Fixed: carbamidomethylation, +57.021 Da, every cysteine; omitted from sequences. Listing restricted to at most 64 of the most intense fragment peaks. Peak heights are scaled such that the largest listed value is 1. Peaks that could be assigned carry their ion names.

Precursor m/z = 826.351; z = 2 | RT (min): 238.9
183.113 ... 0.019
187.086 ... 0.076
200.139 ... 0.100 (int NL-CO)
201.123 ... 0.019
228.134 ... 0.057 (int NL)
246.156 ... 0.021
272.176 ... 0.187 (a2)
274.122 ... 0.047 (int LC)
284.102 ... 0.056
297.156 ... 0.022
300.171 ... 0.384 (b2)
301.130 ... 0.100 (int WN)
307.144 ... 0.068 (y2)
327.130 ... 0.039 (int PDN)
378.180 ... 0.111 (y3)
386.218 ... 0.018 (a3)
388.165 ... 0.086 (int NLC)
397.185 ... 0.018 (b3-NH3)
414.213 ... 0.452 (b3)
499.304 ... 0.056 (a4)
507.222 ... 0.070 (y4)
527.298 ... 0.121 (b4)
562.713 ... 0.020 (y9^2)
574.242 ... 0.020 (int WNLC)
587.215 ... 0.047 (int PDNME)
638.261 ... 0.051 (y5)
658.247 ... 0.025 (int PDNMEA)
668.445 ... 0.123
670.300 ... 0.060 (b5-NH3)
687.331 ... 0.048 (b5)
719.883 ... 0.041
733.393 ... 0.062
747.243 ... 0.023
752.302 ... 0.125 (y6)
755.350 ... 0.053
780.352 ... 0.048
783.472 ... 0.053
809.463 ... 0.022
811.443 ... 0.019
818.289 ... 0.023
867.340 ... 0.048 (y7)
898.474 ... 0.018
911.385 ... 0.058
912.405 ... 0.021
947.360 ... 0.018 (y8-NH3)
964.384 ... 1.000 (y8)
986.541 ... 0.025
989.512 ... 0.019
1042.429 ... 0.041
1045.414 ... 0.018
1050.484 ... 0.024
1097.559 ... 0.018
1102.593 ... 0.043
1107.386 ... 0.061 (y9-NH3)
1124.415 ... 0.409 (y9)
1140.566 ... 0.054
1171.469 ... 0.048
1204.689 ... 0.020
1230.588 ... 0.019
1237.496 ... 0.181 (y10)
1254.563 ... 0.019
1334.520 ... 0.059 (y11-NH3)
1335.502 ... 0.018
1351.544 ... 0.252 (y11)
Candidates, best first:
- LWNLCPDNMEACK isolated at M+1 (confidence 0.90)
Modified residues: only the fixed ones
Elemental formula: C69H107N19O22S3
Share of listed intensity explained: 79%
Cleavages seen: 10 of 12
Protein: THO complex subunit 1 (THOC1, Q96FV9)
Position in protein: 441-453
Observed mass: 1650.687 Da (M+1 peak)
Order not fixed by the main ion series: L1-W2, C12-K13

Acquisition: Species sampled: Homo sapiens. Sample details: material: cell lysate tryptic digest; method: 1D RP UHPLC-MS/MS, 600 min gradient. Digestion of the proteins employed trypsin. Note that fragmentation was by HCD.